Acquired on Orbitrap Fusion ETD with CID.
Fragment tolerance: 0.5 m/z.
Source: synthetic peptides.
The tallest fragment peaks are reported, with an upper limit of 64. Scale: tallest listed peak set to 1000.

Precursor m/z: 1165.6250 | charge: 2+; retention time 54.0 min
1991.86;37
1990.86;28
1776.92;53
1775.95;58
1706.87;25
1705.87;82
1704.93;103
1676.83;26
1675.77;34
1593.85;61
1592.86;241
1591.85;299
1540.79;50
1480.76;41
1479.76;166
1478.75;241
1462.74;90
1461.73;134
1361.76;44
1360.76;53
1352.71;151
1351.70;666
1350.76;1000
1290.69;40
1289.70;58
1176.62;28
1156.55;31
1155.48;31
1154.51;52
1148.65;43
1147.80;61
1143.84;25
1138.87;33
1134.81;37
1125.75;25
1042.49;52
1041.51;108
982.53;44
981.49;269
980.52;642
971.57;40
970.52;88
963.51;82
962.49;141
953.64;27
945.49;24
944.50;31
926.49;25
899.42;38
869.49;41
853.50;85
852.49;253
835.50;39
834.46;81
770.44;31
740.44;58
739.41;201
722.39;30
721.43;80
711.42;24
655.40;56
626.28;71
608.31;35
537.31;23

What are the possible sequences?
THTSQAILQPVLAAEDFTIFK
Confidence: high

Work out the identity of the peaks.
mz,ion
655.40,y5
770.44,y6
899.42,y7
970.52,y8
1041.51,y9
1154.51,y10
1350.76,y12
1478.75,y13
1591.85,y14
1704.93,y15
1775.95,y16
626.28,b6
739.41,b7
852.49,b8
980.52,b9
1176.62,b11
1289.70,b12
1360.76,b13
1675.77,b16
1461.73,y13-NH3
537.31,b5-H2O
608.31,b6-H2O
721.43,b7-H2O
834.46,b8-H2O
962.49,b9-H2O
711.42,a7
740.44,b7 M+1
853.50,b8 M+1
971.57,y8 M+1
981.49,b9 M+1
1042.49,y9 M+1
1155.48,y10 M+1
1290.69,b12 M+1
1351.70,y12 M+1
1361.76,b13 M+1
1462.74,y13-NH3 M+1
1479.76,y13 M+1
1592.86,y14 M+1
1676.83,b16 M+1
1705.87,y15 M+1
1776.92,y16 M+1

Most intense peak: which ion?
That peak, m/z 1350.76, is y12: the last 12 residues (PVLAAEDFTIFK), charge 1+.